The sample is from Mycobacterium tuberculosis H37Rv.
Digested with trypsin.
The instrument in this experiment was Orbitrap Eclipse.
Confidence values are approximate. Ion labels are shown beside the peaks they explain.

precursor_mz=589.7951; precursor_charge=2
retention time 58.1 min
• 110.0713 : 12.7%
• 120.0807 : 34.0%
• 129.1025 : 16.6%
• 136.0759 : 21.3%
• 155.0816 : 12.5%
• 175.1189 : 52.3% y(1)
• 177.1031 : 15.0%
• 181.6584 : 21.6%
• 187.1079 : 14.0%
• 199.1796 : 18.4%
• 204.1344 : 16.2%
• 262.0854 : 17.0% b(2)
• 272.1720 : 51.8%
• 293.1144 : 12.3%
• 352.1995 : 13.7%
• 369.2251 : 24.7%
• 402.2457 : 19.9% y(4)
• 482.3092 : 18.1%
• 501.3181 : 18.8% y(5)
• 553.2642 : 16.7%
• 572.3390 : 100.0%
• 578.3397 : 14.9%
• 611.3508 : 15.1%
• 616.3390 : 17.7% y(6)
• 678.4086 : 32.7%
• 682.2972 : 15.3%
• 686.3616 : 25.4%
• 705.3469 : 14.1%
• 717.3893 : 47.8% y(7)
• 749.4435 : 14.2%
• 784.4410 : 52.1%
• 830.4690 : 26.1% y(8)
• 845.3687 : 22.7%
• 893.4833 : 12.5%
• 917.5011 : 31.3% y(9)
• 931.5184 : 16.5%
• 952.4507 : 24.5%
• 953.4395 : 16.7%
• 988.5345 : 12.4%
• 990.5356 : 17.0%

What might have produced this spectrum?
M(+15.99)NSITDVGGIR
Confidence in the match: high, 99%

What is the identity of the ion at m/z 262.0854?
The ion b(2) gives the peak at m/z 262.0854; it corresponds to the first 2 residues (MN), charge 1+.

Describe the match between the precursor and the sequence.
-0.4 ppm, based on a calculated m/z of 589.7953.